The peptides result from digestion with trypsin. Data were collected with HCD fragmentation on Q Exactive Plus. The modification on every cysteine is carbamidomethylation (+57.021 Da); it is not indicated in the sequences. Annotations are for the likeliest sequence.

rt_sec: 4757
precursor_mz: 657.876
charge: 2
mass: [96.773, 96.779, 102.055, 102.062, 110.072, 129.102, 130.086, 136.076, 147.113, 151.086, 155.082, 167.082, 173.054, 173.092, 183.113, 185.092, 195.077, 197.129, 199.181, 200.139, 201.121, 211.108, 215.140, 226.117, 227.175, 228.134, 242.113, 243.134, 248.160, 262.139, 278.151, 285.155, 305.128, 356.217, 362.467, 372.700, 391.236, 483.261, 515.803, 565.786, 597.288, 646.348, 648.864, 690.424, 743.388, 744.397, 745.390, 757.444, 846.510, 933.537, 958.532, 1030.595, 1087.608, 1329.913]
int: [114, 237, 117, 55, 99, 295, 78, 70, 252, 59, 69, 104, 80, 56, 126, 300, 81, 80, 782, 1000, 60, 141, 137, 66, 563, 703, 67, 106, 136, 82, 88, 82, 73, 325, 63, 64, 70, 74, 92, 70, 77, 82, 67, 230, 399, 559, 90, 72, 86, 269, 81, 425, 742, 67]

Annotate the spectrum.
* 129.102 = y1-H2O
* 130.086 = y1-NH3
* 147.113 = y1
* 155.082 = int GP
* 167.082 = int PS-H2O
* 183.113 = int VT-H2O
* 185.092 = int PS
* 200.139 = a2
* 201.121 = int VT
* 211.108 = b2-NH3
* 228.134 = b2
* 242.113 = int GPS
* 278.151 = y2
* 285.155 = b3
* 391.236 = y3
* 515.803 = y10++
* 648.864 = precursor-H2O++
* 690.424 = y6
* 846.510 = y8
* 933.537 = y9
* 1030.595 = y10
* 1087.608 = y11

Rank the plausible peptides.
NLGPSGVTVVIMK
Probability correct: 99%

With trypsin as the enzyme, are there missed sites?
No, none.

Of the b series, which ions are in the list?
b2 and b3.

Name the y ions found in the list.
y1, y2, y3, y6, y8, y9, y10 and y11.

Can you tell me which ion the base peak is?
m/z 200.139 is due to a2, that is, the first 2 residues (NL), charge 1+, minus CO.